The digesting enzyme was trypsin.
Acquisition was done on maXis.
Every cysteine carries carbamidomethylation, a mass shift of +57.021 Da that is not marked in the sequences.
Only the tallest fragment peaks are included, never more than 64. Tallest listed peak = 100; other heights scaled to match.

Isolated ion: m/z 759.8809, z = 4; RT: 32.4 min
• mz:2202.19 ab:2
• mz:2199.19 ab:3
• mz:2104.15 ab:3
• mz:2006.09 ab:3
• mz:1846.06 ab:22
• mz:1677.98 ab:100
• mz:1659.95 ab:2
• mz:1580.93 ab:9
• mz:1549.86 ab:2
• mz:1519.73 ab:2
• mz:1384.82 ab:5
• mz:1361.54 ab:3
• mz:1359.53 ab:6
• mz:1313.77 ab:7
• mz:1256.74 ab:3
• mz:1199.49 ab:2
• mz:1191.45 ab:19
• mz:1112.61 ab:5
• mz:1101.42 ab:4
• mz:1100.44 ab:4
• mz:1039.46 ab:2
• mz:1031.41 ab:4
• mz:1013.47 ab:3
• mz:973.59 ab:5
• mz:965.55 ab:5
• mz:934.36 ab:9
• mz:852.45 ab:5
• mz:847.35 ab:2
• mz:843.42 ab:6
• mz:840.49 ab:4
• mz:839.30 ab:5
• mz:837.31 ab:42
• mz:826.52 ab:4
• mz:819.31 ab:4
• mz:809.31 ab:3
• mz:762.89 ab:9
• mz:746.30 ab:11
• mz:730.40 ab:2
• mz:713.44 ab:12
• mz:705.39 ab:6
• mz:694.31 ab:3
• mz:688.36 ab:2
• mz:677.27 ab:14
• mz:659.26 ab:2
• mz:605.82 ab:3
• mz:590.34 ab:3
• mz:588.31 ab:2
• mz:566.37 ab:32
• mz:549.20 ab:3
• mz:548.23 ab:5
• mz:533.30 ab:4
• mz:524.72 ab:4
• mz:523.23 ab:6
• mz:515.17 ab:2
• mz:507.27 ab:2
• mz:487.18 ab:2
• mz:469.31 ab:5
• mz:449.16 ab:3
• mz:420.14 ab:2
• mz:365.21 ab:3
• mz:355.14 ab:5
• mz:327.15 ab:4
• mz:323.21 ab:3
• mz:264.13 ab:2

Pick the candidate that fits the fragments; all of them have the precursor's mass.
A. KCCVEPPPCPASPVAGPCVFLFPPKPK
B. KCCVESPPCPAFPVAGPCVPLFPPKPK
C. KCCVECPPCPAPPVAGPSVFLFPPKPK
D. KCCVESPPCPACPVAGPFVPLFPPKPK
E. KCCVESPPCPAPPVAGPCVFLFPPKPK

Option C: KCCVECPPCPAPPVAGPSVFLFPPKPK.

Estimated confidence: almost certain, 99%
Assignments: 323.21 is internal PPK, 355.14 is internal CPP, 420.14 is internal CCV, 449.16 is b3, 469.31 is y4, 515.17 is internal CPPC, 523.23 is internal PPCPA, 533.30 is internal PAPPVA, 548.23 is b4, 566.37 is y5, 659.26 is b5-18, 677.27 is b5, 713.44 is y6, 809.31 is a6, 819.31 is b6-18, 826.52 is y7, 837.31 is b6, 934.36 is b7, 973.59 is y8, 1031.41 is b8, 1191.45 is b9, 1256.74 is y11, 1313.77 is y12, 1359.53 is b11, 1384.82 is y13, 1580.93 is y15, 1659.95 is y16-18, 1677.98 is y16, 1846.06 is y18, 2006.09 is y19